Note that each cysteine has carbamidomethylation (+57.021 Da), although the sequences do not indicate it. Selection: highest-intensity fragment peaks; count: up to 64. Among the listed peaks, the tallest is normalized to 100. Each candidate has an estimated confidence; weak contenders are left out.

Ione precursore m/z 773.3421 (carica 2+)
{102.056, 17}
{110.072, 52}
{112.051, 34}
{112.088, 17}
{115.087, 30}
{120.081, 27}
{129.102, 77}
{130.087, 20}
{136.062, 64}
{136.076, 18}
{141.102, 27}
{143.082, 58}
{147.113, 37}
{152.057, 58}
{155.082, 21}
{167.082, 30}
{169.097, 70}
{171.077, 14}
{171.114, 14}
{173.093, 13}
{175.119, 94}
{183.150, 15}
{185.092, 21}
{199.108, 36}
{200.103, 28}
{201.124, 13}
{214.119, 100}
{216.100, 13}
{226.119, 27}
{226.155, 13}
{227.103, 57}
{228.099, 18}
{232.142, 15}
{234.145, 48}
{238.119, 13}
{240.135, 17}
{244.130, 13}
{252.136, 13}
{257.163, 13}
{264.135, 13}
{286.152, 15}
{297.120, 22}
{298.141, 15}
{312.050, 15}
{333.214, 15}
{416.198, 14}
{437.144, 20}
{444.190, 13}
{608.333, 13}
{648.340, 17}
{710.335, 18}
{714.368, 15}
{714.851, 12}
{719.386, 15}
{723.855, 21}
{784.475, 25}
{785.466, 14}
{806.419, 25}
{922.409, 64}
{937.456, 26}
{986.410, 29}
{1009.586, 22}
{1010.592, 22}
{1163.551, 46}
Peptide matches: {"AAAAPEMSAAS[Phospho]LYGR": "95%"}
Modified residues: phosphorylation on S11
Theoretical neutral mass: 1544.6694 Da
Bonds covered: 4 of 14
Neutral mass: 1544.670 Da
Peaks accounted for: 214.119 -> b_3+ | 175.119 -> y_1+ | 143.082 -> b_2+ | 1163.551 -> y_11-H3PO4+ | 115.087 -> a_2+ | 937.456 -> y_9-H3PO4+ | 806.419 -> y_8-H3PO4+ | 136.076 -> Imm-Y | 240.135 -> int. AAP | 102.056 -> Imm-E | 648.340 -> y_6-H3PO4+ | 112.088 -> Imm-R-NH3 | 719.386 -> y_7-H3PO4+ | 232.142 -> y_2+ | 298.141 -> int. APE | 444.190 -> y_8-NH3++

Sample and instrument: Sample organism: Neurospora crassa. Experimental condition: strain: FGSC 2489; genotype: wild type; medium: Vogel's salts, pre-grown on 2% sucrose; treatment: cellobiose; dose: 0.5%; time: 2 minute; extract: IMAC phosphopeptide enrichment. Run on Q Exactive.